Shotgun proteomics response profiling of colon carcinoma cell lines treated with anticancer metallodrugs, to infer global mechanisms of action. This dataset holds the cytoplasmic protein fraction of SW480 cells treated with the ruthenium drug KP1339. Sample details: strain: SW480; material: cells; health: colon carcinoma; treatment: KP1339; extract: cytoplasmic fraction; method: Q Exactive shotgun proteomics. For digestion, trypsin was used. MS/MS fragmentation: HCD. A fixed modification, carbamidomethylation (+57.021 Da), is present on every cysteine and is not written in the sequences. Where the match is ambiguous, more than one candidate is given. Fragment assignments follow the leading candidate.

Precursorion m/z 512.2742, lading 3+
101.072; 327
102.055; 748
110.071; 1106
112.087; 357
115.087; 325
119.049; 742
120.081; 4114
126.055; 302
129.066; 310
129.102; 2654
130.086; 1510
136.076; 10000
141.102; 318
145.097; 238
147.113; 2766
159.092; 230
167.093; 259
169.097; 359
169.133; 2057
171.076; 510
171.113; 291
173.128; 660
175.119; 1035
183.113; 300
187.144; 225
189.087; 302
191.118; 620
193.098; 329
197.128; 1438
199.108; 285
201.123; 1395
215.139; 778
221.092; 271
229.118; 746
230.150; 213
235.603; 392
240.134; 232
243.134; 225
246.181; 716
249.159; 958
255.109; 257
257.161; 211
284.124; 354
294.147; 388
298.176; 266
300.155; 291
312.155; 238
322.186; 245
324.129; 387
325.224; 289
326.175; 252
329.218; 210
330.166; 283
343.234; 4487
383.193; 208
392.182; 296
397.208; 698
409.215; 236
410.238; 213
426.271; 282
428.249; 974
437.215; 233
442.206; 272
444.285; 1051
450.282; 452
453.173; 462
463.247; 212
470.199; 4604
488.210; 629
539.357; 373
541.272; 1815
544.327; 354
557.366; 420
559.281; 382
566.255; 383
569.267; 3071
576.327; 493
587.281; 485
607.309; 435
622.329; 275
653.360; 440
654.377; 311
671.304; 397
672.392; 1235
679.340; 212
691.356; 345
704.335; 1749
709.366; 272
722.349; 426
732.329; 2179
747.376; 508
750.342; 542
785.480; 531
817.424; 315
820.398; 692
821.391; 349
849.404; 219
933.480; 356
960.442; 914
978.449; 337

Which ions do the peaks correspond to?
147.113 y1; 246.181 y2; 343.234 y3; 444.285 y4; 557.366 y5; 672.392 y6; 785.480 y7; 488.210 b4; 587.281 b5; 750.342 b6; 978.449 b8; 129.102 y1-H2O; 130.086 y1-NH3; 325.224 y3-H2O; 426.271 y4-H2O; 539.357 y5-H2O; 654.377 y6-H2O; 470.199 b4-H2O; 235.603 b4-H2O++; 569.267 b5-H2O; 732.329 b6-H2O; 960.442 b8-H2O; 102.055 a1; 189.087 a2; 559.281 a5; 722.349 a6; 169.133 int(PV-CO); 171.113 int(TP-CO); 187.144 int(LT-CO); 197.128 int(PV); 199.108 int(TP); 201.123 int(LD-CO); 215.139 int(LT); 229.118 int(LD); 298.176 int(TPV); 312.155 int(DLT-H2O); 330.166 int(DLT); 392.182 int(YLD); 112.087 Imm-R-NH3; 136.076 Imm-Y

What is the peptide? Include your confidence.
ESDRVYLDLTPVK, probability 99%

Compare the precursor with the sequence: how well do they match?
The calculated value is m/z 512.2752, and the resulting error is -2.0 ppm.

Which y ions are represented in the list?
y1, y2, y3, y4, y5, y6 and y7.

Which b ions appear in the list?
b4, b5, b6 and b8.